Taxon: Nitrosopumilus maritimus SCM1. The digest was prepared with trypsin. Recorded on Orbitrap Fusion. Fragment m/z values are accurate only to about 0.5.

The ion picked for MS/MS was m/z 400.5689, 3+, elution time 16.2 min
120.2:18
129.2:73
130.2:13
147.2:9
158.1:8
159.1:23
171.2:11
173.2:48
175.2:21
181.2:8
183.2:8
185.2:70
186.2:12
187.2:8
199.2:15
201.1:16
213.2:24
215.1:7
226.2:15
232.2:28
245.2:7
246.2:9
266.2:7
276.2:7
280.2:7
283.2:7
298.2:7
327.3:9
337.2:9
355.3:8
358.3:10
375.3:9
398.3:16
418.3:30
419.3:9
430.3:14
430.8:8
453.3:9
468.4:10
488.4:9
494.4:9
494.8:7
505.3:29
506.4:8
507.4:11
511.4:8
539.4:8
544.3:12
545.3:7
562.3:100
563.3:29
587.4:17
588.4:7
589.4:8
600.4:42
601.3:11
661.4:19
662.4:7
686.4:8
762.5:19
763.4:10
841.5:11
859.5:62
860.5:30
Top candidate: VIKPTVGSWGR (99%)
Elemental formula: C55H90N16O14
Monoisotopic mass: 1198.6822 Da
Bond coverage: 9 of 10
Observed mass: 1198.685 Da
Residues whose order the peaks leave open: V1-I2
Matched peaks: 175.2 y1 +R; 232.2 y2 +G; 418.3 y3 +W; 505.3 y4 +S; 562.3 y5 +G; 661.4 y6 +V; 762.5 y7 +T; 859.5 y8 +P; 430.3 y8^2; 494.4 y9^2 +K; 213.2 b2 +VI; 171.2 b3^2 +K; 539.4 b5 +PT; 158.1 y1-17; 215.1 y2-17; 544.3 y5-18; 841.5 y8-18; 185.2 a2; 159.1 immonium W; 419.3 y3+i; 506.4 y4+i; 563.3 y5+i; 662.4 y6+i; 763.4 y7+i; 860.5 y8+i